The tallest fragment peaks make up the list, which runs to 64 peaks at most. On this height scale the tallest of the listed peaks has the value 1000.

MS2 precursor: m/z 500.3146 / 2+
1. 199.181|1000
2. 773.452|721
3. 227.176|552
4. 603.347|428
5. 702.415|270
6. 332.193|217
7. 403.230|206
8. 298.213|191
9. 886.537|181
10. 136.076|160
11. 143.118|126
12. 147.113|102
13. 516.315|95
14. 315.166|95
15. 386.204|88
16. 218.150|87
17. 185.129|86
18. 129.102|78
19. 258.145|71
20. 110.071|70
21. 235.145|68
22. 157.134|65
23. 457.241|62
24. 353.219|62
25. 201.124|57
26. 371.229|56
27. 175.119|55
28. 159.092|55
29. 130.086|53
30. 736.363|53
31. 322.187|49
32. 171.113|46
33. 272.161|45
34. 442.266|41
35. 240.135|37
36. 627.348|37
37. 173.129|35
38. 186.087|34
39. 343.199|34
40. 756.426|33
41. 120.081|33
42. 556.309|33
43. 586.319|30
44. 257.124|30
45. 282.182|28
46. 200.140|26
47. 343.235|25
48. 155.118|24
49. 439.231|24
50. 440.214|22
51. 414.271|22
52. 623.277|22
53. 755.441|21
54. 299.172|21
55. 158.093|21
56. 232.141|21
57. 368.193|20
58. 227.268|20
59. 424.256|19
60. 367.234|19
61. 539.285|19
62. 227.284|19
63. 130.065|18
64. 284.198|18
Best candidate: ILAVSLANAK (confident)
PTMs: none
Calculated mass: 998.6124 Da
Cleavages seen: 9 of 9
Cleavage: one end was not made by the enzyme
Assignments:
1. 199.181|1000 a(2)
2. 773.452|721 y(8)
3. 227.176|552 b(2)
4. 603.347|428 y(6)
5. 702.415|270 y(7)
6. 332.193|217 y(3)
7. 403.230|206 y(4)
8. 298.213|191 b(3)
9. 886.537|181 y(9)
10. 136.076|160 ?
11. 143.118|126 internal AV-CO
12. 147.113|102 y(1)
13. 516.315|95 y(5)
14. 315.166|95 y(3)-NH3
15. 386.204|88 y(4)-NH3
16. 218.150|87 y(2)
17. 185.129|86 internal LA
18. 129.102|78 y(1)-H2O
19. 258.145|71 internal AVS
20. 110.071|70 ?
21. 235.145|68 ?
22. 157.134|65 internal LA-CO
23. 457.241|62 ?
24. 353.219|62 ?
25. 201.124|57 y(2)-NH3
26. 371.229|56 internal LAVS
27. 175.119|55 ?
28. 159.092|55 ?
29. 130.086|53 y(1)-NH3
30. 736.363|53 ?
31. 322.187|49 ?
32. 171.113|46 internal AV
33. 272.161|45 internal SLA
34. 442.266|41 ?
35. 240.135|37 internal AVS-H2O
36. 627.348|37 ?
37. 173.129|35 ?
38. 186.087|34 internal AN
39. 343.199|34 y(7)-NH3^2
40. 756.426|33 y(8)-NH3
41. 120.081|33 ?
42. 556.309|33 ?
43. 586.319|30 y(6)-NH3
44. 257.124|30 internal ANA
45. 282.182|28 ?
46. 200.140|26 y(2)-H2O
47. 343.235|25 ?
48. 155.118|24 ?
49. 439.231|24 ?
50. 440.214|22 ?
51. 414.271|22 ?
52. 623.277|22 ?
53. 755.441|21 y(8)-H2O
54. 299.172|21 internal LAN
55. 158.093|21 internal AN-CO
56. 232.141|21 ?
57. 368.193|20 ?
58. 227.268|20 ?
59. 424.256|19 ?
60. 367.234|19 ?
61. 539.285|19 ?
62. 227.284|19 ?
63. 130.065|18 ?
64. 284.198|18 internal LAV

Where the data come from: Digestion: trypsin. Fragmentation type: HCD.